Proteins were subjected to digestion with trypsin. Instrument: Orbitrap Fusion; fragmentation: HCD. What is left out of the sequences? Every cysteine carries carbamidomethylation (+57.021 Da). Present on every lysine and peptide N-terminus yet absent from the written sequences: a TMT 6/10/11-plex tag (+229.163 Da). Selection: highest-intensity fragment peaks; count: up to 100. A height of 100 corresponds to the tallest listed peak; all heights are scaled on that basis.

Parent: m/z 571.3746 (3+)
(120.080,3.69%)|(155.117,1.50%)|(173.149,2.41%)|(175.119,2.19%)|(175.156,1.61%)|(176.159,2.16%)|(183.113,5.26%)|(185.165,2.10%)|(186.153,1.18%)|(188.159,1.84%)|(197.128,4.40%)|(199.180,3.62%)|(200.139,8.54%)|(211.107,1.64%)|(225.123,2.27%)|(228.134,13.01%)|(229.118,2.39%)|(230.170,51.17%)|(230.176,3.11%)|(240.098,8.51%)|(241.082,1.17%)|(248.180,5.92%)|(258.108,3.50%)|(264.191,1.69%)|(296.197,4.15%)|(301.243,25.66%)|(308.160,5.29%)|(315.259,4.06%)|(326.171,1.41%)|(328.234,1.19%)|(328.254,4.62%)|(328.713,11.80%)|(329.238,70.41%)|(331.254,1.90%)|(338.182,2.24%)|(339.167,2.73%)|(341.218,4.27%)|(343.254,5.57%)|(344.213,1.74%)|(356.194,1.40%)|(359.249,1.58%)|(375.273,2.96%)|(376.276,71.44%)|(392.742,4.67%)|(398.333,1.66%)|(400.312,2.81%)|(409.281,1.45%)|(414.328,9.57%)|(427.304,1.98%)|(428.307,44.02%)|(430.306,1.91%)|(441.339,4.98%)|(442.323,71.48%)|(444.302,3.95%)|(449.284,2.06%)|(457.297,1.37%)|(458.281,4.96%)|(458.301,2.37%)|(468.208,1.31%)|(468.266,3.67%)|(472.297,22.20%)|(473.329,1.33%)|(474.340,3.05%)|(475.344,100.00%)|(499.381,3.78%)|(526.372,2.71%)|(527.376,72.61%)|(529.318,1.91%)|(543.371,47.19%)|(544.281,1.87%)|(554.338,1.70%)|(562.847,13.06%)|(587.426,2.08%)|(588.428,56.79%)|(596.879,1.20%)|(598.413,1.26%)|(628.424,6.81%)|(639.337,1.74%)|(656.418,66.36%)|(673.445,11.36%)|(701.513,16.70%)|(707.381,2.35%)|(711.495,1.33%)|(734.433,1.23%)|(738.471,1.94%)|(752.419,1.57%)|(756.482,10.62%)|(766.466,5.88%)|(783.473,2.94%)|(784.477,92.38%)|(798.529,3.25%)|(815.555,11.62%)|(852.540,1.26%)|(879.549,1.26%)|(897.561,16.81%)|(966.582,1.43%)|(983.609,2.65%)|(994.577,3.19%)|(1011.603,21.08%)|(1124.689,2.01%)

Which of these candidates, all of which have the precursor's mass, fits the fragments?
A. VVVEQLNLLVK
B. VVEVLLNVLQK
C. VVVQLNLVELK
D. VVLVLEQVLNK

A
Number of matched b and y ions: 13 for A, 4 for B, 4 for C and 3 for D.

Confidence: very high
Annotation:
m/z 200.14: internal LN-CO
m/z 211.11: internal VE-H2O
m/z 228.13: internal LN
m/z 229.12: internal VE
m/z 230.17: whole tag
m/z 240.10: internal EQ-H2O
m/z 258.11: internal EQ
m/z 301.24: a1
m/z 329.24: b1
m/z 341.22: internal LNL
m/z 356.19: internal QLN
m/z 359.25: y1-NH3
m/z 376.28: y1
m/z 400.31: a2
m/z 428.31: b2
m/z 475.34: y2
m/z 499.38: a3
m/z 527.38: b3
m/z 588.43: y3
m/z 628.42: a4
m/z 656.42: b4
m/z 701.51: y4
m/z 756.48: a5
m/z 766.47: b5-H2O
m/z 784.48: b5
m/z 798.53: y5-NH3
m/z 815.56: y5
m/z 879.55: b6-H2O
m/z 897.56: b6
m/z 983.61: a7
m/z 994.58: b7-NH3
m/z 1011.60: b7
m/z 1124.69: b8